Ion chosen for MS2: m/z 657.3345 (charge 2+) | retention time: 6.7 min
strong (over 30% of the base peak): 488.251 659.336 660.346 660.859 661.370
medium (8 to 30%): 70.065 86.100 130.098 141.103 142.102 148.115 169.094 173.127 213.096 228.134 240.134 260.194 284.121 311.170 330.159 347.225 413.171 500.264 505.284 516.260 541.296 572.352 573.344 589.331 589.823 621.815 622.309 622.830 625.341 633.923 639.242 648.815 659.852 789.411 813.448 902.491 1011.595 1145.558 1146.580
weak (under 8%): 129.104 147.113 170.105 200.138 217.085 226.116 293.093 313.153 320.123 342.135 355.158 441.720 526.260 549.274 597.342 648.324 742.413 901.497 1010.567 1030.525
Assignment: APDELESPQSIK, high
Molecular formula: C56H92N14O22
Bonds covered: 9 of 11
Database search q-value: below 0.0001
Organism: Pseudomonas putida
Measured neutral mass: 1312.654 Da
Order not shown by the fragments: E6-S7, P8-Q9
Ion assignments:
- y1, 147.11
- y2, 260.19
- y3, 347.23
- y5, 572.35
- y8, 901.50
- y9, 1030.53
- y10, 1145.56
- y11^2, 621.82
- b2, 169.09
- b3, 284.12
- b4, 413.17
- b5, 526.26
- a2, 141.10
- precursor-H2O^2, 648.32
- precursor-NH3^2, 648.82
- immonium P, 70.07

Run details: Sample from Pseudomonas putida KT2440. Experimental condition: strain: KT2440; material: cell pellet; time: 10 hours. The protease here was trypsin. The spectra were recorded on 6550 iFunnel Q-TOF LC/MS.